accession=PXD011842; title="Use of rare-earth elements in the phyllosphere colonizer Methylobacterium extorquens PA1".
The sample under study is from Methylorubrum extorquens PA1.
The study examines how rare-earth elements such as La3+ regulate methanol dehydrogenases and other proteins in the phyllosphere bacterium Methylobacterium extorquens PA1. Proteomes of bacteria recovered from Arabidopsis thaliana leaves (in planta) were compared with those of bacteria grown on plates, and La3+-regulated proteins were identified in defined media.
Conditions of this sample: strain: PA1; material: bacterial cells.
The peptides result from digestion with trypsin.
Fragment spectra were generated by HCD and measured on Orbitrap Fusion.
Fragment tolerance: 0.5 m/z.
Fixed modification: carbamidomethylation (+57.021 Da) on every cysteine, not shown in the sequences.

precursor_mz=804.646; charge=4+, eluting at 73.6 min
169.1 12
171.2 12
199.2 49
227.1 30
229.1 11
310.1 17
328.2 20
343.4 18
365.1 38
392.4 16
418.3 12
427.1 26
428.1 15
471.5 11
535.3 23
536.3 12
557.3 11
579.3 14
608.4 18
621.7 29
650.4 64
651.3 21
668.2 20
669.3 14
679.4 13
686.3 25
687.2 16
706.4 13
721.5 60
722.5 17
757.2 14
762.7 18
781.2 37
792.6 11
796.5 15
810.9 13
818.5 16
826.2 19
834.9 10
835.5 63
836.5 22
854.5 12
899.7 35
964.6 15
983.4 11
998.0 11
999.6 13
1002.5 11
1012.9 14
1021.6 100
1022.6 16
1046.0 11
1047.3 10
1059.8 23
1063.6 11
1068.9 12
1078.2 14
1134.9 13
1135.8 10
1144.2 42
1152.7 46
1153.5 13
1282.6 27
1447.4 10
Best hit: LLPTEVSTAPAAAEREEEEEDLNADAVFAK
Assignment confidence: confident
Mods: none
Share of listed intensity explained: 37%
Backbone bonds with an ion: 12 of 29
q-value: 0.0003
Observed mass: 3214.555 Da
Ion assignments: 199.2 (a2); 227.1 (b2); 365.1 (y3); 418.3 (y8++); 535.3 (y5); 650.4 (y6); 651.3 (y6 M+1); 721.5 (y7); 722.5 (y7 M+1); 792.6 (y22+++); 826.2 (y23+++); 835.5 (y8); 836.5 (y8 M+1); 1012.9 (b19++); 1063.6 (y10); 1134.9 (b21++); 1152.7 (y21++)